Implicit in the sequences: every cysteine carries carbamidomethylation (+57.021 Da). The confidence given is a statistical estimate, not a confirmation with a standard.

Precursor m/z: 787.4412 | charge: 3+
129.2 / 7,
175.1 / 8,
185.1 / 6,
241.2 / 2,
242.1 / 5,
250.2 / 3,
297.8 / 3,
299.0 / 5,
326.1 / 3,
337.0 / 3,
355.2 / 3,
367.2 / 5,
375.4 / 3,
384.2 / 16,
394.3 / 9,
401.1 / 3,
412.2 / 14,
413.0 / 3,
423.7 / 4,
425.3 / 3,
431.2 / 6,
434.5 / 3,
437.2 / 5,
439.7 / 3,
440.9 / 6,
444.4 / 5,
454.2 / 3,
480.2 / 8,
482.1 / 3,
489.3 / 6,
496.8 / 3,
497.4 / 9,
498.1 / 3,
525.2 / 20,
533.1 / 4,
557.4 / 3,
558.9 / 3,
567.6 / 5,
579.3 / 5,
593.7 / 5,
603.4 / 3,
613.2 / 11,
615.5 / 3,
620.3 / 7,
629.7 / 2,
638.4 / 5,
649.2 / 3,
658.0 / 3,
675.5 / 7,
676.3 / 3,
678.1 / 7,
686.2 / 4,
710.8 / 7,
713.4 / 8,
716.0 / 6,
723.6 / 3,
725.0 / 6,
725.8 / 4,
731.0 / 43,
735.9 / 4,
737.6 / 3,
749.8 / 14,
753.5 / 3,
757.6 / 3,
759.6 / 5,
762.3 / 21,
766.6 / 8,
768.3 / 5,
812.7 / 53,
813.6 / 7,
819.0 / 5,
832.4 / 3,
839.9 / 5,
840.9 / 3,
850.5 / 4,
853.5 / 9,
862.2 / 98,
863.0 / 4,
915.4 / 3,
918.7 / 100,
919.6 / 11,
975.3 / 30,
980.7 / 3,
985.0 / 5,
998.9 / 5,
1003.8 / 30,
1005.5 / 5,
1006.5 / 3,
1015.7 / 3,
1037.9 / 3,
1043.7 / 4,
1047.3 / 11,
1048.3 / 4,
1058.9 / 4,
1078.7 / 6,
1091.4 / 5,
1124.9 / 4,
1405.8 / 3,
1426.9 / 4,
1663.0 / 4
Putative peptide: IGPSGLIVTPGIRPAGAEAGDQKR (prob. 0.90)
Chemical formula: C102H174N32O32
Monoisotopic mass: 2359.2972 Da
Mass error: +1.9 ppm
Share of listed intensity explained: 58%
Backbone bonds with an ion: 13 of 23
From protein: Orotidine 5'-phosphate decarboxylase (pyrF, A9W2W3)
Residues: 168-191
Organism: Methylorubrum extorquens
Measured neutral mass: 2359.302 Da
Peak annotations:
175.1  y1
431.2  y3
603.4  y5
713.4  y14++
762.3  y15++
812.7  y16++
862.2  y17++
918.7  y18++
975.3  y19++
1003.8  y20++
1047.3  y21++
731.0  y22+++
749.8  y23+++
355.2  b4
412.2  b5
525.2  b6
638.4  b7
737.6  b8
250.2  b3-H2O
394.3  b5-H2O
384.2  a5
413.0  b5 13C

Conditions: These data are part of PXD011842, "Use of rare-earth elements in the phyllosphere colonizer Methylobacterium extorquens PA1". The sample was taken from Methylorubrum extorquens PA1. Sample details: strain: PA1; material: bacterial cells. The sample was digested using trypsin. Acquisition details: instrument Orbitrap Fusion, fragmentation HCD. The fragment scans are low resolution (about ±0.5 m/z).